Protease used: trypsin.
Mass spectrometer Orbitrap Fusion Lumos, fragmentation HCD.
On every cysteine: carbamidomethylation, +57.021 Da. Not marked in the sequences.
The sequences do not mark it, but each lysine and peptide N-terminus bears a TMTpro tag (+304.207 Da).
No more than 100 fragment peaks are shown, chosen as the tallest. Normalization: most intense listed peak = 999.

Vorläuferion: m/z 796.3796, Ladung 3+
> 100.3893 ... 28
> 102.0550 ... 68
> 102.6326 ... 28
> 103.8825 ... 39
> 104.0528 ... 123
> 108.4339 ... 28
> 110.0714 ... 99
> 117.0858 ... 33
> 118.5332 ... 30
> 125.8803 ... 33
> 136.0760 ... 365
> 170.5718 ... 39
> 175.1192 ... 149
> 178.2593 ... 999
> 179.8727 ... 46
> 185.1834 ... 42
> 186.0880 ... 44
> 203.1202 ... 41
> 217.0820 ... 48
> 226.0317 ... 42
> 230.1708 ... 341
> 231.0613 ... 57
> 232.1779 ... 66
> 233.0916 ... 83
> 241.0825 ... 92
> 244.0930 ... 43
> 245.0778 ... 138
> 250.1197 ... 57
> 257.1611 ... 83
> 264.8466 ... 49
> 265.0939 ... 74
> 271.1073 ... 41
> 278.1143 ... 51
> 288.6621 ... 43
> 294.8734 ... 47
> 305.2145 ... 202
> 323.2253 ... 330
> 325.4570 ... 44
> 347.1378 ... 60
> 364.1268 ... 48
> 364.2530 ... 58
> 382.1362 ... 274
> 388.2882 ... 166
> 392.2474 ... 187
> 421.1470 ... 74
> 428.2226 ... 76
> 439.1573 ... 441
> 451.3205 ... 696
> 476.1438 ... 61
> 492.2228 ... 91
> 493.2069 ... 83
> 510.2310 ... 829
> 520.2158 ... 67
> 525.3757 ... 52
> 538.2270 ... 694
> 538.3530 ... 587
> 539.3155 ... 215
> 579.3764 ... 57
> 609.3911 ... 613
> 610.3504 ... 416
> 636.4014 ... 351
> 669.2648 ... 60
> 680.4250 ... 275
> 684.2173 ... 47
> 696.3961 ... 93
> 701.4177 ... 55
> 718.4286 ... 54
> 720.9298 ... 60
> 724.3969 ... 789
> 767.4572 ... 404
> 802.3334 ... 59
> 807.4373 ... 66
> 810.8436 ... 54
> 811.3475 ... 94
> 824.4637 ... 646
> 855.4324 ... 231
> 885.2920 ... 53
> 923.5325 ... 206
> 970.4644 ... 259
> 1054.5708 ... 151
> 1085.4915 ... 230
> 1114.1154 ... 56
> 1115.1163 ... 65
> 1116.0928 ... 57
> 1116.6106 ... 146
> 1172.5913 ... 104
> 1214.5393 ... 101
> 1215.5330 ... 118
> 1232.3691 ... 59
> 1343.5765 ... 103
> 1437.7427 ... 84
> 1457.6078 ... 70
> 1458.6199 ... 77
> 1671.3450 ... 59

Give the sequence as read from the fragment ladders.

The precursor is at m/z 796.3796, its charge is 3+, and its neutral mass is 2386.117 Da.

y series, read from the C-terminus, beginning at water plus a proton (19.018):
y1 451.3205: +432.3027 = K(+304.21)
y2 538.3530: +87.0325 = S
y3 609.3911: +71.0381 = A
y4 680.4250: +71.0339 = A
y5 767.4572: +87.0322 = S
Difference between MH+ and the last y ion: 1619.67 = a stretch of undetermined residues

b series, reading in from the N-terminus, initial value a proton (1.007):
b1 392.2474: +391.2401 = S with the terminal +304.21
b2 539.3155: +147.0681 = F
b3 610.3504: +71.0349 = A
b4 724.3969: +114.0465 = N
b5 855.4324: +131.0355 = M
b6 970.4644: +115.0320 = D
b7 1085.4915: +115.0271 = D
b8 1214.5393: +129.0478 = E
b9 1343.5765: +129.0372 = E
b10 1457.6078: +114.0313 = N

Between the cleavages of b 1457.6078 and y 767.4572, by the precursor mass: 163.07 = Y

matched_peptide = SFANMDDEENYSAASK; calculated_mass = 2386.124 Da.

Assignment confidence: strong, 90%
Matched peaks: y_1 = 451.32; y_2 = 538.35; y_3 = 609.39; y_4 = 680.43; y_5 = 767.46; b_1 = 392.25; b_2 = 539.32; b_3 = 610.35; b_4 = 724.40; b_5 = 855.43; b_6 = 970.46; b_7 = 1085.49; b_8 = 1214.54; b_9 = 1343.58; b_10 = 1457.61; a_1 = 364.25; a_4 = 696.40; int(NMDD) = 476.14; imm. E = 102.06; imm. M = 104.05; imm. Y = 136.08; cleaved tag = 305.21; b_8 M+1 = 1215.53; b_10 M+1 = 1458.62